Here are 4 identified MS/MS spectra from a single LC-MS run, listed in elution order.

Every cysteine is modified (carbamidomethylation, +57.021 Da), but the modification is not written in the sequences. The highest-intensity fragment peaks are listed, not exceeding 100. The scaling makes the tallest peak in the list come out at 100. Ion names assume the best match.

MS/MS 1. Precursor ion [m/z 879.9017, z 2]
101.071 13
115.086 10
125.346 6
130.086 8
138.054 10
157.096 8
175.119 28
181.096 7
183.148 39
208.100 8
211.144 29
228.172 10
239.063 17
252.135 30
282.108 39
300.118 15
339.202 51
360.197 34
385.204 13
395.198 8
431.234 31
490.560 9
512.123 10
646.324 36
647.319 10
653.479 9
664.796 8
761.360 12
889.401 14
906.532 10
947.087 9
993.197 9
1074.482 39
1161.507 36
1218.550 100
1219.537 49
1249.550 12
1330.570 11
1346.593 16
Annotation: 101.071 immonium Q | 175.119 y1 | 183.148 int(PL-CO) | 211.144 int(PL) | 282.108 b3-H2O | 300.118 b3 | 339.202 int(PLQ) | 360.197 y3 | 395.198 b4-H2O | 431.234 y4 | 646.324 y6 | 664.796 y13-H2O++ | 761.360 y7 | 889.401 y8 | 1074.482 y10 | 1161.507 y11 | 1218.550 y12 | 1346.593 y13
Rank 1: DSPLQGSGQQN(deam)SQAGQR
ID confidence: probable
Runners-up: nothing close
Modifications: deamidation on N11 | Elemental formula: C68H111N25O30 | Explained intensity: 67%

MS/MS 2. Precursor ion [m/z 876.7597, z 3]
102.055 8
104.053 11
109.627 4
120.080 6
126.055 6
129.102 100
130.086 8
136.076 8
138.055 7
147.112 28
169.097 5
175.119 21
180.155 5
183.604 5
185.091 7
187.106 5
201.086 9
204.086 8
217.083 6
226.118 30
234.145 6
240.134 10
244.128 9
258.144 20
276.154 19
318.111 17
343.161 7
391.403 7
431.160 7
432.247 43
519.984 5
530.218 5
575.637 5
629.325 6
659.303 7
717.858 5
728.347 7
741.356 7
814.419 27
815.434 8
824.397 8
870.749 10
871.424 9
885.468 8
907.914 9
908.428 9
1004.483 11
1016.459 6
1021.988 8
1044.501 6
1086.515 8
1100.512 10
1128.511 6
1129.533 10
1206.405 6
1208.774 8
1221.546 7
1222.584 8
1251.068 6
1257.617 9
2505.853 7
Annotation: 102.055 immonium E | 129.102 y1-H2O | 130.086 y1-NH3 | 147.112 y1 | 226.118 b2-H2O | 244.128 b2 | 258.144 y2-H2O | 276.154 y2 | 343.161 int(DVQ) | 432.247 y4 | 629.325 y12++ | 728.347 b7 | 741.356 b14-H2O++ | 814.419 y8 | 870.749 parent-H2O+++ | 885.468 y9 | 907.914 b17++ | 1021.988 y20++ | 1100.512 a11 | 1128.511 b11 | 1129.533 y11 | 1257.617 y12
Rank 1: KDDVQAAEAEAN(deam)KKDEAPVADGVEK
ID confidence: probable
Runners-up: nothing close
Modifications: deamidation on N12 | Elemental formula: C109H178N30O45 | Explained intensity: 57%

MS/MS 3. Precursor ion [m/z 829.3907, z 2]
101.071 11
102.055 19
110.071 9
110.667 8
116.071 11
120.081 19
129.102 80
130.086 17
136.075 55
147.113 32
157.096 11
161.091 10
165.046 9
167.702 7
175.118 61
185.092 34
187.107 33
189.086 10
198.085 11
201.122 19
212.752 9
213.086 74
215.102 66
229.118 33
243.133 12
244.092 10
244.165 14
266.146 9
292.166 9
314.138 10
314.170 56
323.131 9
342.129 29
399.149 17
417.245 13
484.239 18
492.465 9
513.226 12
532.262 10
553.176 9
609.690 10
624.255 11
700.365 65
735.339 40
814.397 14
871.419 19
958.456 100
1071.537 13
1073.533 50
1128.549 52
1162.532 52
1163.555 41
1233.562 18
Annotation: 102.055 immonium E | 161.091 a2 | 175.118 y1 | 189.086 b2 | 342.129 int(PN(deam)E) | 399.149 int(PN(deam)EG) | 417.245 y3 | 532.262 y4 | 700.365 y6 | 735.339 y14++ | 814.397 y7 | 871.419 y8 | 958.456 y9 | 1071.537 y10 | 1128.549 y11
Rank 1: TSPN(deam)EGLSGNPADLER
ID confidence: probable
Runners-up: nothing close
Modifications: deamidation on N4 | Elemental formula: C67H108N20O29 | Explained intensity: 34%

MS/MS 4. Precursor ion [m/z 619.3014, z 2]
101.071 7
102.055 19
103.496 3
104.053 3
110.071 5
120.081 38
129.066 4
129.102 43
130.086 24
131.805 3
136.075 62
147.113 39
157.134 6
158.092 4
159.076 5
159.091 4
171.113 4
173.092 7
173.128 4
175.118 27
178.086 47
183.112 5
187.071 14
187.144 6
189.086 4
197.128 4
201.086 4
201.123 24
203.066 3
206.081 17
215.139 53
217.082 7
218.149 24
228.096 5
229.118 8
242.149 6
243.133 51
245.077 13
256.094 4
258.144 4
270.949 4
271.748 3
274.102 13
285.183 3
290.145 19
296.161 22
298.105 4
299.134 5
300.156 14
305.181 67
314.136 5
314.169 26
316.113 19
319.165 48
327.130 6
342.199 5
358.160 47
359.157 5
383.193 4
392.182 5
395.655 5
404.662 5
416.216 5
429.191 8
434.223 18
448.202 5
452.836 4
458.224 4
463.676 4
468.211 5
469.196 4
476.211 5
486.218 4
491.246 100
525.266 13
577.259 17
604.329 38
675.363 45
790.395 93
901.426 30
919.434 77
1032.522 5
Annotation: 102.055 immonium E | 129.102 y1-H2O | 130.086 y1-NH3 | 136.075 immonium Y | 147.113 y1 | 159.076 int(SA) | 171.113 int(IG) | 178.086 a1 | 187.071 int(DA) | 189.086 int(ES-CO) | 201.123 y2-NH3 | 206.081 b1 | 215.139 int(IE-CO) | 217.082 int(ES) | 218.149 y2 | 242.149 int(AIG) | 243.133 int(IE) | 245.077 int(ED) | 256.094 int(GES-H2O) | 274.102 int(GES) | 298.105 int(EDA-H2O) | 300.156 int(DAI) | 305.181 y3 | 316.113 int(EDA) | 319.165 b2 | 358.160 int(IED) | 416.216 y4-H2O | 434.223 y4 | 448.202 b3 | 491.246 y5 | 604.329 y6 | 675.363 y7 | 790.395 y8 | 901.426 y9-H2O | 919.434 y9 | 1032.522 y10
Rank 1: (ac)-YIEDAIGESAK
ID confidence: secure
Runners-up: nothing close
Modifications: acetylation on the N-terminus | Elemental formula: C54H84N12O21 | Explained intensity: 76%

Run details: Source organism: Homo sapiens. Experimental condition: run type: fraction series; material: post-mortem brain tissue; clinical group: dementia; fraction: ERLIC fraction 14. The digesting enzyme was trypsin. Fragment ions were generated by HCD.